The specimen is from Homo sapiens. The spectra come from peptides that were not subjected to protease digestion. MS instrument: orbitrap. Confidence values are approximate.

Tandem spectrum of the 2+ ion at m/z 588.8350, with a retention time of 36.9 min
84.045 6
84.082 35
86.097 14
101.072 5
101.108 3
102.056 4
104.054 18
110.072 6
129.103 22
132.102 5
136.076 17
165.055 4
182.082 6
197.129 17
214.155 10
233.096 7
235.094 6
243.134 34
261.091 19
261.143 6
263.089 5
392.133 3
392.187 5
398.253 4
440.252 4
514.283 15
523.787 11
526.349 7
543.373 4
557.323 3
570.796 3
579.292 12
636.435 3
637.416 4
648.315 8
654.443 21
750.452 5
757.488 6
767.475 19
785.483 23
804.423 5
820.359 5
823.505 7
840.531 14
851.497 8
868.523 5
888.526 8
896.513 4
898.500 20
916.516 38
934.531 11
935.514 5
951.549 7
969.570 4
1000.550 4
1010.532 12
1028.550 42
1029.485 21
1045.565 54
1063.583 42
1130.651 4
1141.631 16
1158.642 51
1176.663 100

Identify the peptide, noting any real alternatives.
QIRKKMMEI 0.99

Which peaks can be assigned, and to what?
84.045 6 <Imm-E-H2O>
84.082 35 <Imm-K-NH3>
86.097 14 <Imm-L/I>
101.072 5 <a1>
101.108 3 <Imm-K>
102.056 4 <Imm-E>
104.054 18 <Imm-M>
110.072 6 <?>
129.103 22 <?>
132.102 5 <y1>
136.076 17 <?>
165.055 4 <?>
182.082 6 <?>
197.129 17 <?>
214.155 10 <a2>
233.096 7 <?>
235.094 6 <?>
243.134 34 <y2-H2O>
261.091 19 <?>
261.143 6 <y2>
263.089 5 <?>
392.133 3 <internal MME>
392.187 5 <y3>
398.253 4 <b3>
440.252 4 <?>
514.283 15 <b8-H2O++>
523.787 11 <?>
526.349 7 <b4>
543.373 4 <?>
557.323 3 <?>
570.796 3 <?>
579.292 12 <?>
636.435 3 <b5-H2O>
637.416 4 <b5-NH3>
648.315 8 <?>
654.443 21 <b5>
750.452 5 <?>
757.488 6 <a6>
767.475 19 <b6-H2O>
785.483 23 <b6>
804.423 5 <?>
820.359 5 <?>
823.505 7 <?>
840.531 14 <?>
851.497 8 <?>
868.523 5 <?>
888.526 8 <a7>
896.513 4 <?>
898.500 20 <b7-H2O>
916.516 38 <b7>
934.531 11 <?>
935.514 5 <y7>
951.549 7 <?>
969.570 4 <?>
1000.550 4 <?>
1010.532 12 <?>
1028.550 42 <b8-NH3>
1029.485 21 <?>
1045.565 54 <b8>
1063.583 42 <?>
1130.651 4 <?>
1141.631 16 <?>
1158.642 51 <?>
1176.663 100 <parent>

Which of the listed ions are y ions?
y1, y2, y3 and y7.

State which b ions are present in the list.
b3, b4, b5, b6, b7 and b8.

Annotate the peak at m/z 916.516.
It is b7 at m/z 916.516: the first 7 residues (QIRKKMM), charge 1+.